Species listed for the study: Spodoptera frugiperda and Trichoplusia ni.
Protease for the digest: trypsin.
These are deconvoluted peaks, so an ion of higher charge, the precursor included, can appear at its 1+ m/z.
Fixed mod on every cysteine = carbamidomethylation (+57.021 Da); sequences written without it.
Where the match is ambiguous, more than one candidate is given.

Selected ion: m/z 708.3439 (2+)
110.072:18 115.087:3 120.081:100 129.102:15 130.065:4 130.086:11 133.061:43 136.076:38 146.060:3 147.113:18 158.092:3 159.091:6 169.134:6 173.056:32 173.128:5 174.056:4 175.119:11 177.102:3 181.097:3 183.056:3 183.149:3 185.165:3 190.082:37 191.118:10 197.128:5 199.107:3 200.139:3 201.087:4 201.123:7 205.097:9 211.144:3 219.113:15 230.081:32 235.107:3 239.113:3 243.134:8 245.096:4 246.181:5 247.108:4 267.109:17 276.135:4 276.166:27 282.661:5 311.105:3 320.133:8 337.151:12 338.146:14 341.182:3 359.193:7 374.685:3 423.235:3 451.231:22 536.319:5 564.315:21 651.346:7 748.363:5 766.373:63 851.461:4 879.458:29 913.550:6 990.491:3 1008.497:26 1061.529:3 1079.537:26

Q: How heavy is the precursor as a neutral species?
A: Taking the proton mass 1.00728 off the m/z and then multiplying by 2 gives 1414.673 Da.

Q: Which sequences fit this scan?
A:
1) HEALLSDLEAFGN, probability 99%

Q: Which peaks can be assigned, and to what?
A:
imm(H): 110.07
imm(F): 120.08
y1: 133.06
y2-17: 173.06
internal-LS-28: 173.13
internal-FG-28: 177.10
y2: 190.08
internal-AF-28: 191.12
internal-EA: 201.09
internal-LS: 201.12
internal-FG: 205.10
internal-AF: 219.11
a2: 239.11
internal-LE: 243.13
b2: 267.11
internal-AFG: 276.14
b3-18: 320.13
y3: 337.15
b3: 338.15
b7-18^2+: 374.69
a4: 423.24
b4: 451.23
a5: 536.32
b5: 564.32
b6: 651.35
b7-18: 748.36
b7: 766.37
a8: 851.46
b8: 879.46
b9-18: 990.49
b9: 1008.50
b10-18: 1061.53
b10: 1079.54